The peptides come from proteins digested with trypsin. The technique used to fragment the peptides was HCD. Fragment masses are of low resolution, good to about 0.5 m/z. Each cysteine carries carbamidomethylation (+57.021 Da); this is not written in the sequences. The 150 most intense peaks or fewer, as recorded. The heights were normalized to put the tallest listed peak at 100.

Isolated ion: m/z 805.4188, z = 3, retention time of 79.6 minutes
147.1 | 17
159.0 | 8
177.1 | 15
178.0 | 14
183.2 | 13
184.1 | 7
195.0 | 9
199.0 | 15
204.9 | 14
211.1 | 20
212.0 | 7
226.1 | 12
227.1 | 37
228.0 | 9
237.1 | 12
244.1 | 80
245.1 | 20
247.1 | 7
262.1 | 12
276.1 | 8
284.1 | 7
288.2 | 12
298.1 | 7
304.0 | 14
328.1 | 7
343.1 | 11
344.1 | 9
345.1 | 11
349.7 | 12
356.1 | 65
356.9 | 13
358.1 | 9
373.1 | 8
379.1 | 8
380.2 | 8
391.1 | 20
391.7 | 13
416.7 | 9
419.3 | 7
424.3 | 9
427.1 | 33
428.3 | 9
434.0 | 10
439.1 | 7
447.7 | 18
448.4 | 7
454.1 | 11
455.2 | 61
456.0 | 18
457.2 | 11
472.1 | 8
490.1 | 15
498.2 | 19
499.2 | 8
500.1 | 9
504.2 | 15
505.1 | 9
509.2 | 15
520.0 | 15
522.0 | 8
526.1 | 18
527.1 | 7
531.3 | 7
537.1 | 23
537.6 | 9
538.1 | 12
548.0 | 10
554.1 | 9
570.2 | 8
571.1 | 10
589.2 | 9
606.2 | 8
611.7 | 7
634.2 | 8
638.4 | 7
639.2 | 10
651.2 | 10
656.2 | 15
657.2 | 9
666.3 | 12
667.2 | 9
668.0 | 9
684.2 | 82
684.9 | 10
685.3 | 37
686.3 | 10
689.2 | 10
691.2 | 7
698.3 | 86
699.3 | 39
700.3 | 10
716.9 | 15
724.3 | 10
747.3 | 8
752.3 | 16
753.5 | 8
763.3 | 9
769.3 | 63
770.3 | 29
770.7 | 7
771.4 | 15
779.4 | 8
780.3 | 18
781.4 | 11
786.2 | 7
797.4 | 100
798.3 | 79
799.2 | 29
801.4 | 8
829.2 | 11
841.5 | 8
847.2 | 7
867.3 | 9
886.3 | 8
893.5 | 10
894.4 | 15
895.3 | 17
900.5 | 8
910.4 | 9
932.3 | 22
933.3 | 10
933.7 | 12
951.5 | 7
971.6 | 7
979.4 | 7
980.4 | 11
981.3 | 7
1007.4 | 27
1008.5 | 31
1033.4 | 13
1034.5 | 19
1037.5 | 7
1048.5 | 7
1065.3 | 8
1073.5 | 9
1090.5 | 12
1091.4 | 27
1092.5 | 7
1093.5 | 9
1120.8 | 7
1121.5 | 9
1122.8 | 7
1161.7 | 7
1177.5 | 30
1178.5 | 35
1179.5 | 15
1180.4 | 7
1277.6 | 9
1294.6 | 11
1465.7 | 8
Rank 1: LNDGHFIPILGFGTYAPEEVPK (99%)
Modifications: none | Chemical formula: C114H168N26O32 | Monoisotopic mass: 2413.2318 Da | Error: +1.1 ppm | Explained intensity: 41% | Cleavages seen: 15 of 21 | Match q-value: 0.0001 | Observed mass: 2413.235 Da | Stretches of unproven order: L1-G4, H5-F6, P17-E18, E19-V20
Peak labels:
- 147.1: y1
- 244.1: y2
- 472.1: y4
- 698.3: y6
- 349.7: y6 2+
- 769.3: y7
- 932.3: y8
- 1033.4: y9
- 1090.5: y10
- 1294.6: y12
- 1008.5: y18 2+
- 684.2: b6
- 797.4: b7
- 894.4: b8
- 447.7: b8 2+
- 1007.4: b9
- 504.2: b9 2+
- 1177.5: b11
- 589.2: b11 2+
- 226.1: y2-H2O
- 227.1: y2-NH3
- 455.2: y4-NH3
- 1073.5: y10-NH3
- 666.3: b6-H2O
- 779.4: b7-H2O
- 780.3: b7-NH3
- 509.2: a5
- 656.2: a6
- 979.4: a9
- 343.1: b3 or y3
- 456.0: y4-NH3 13C
- 699.3: y6 13C
- 770.3: y7 13C
- 781.4: b7-NH3 13C
- 933.3: y8 13C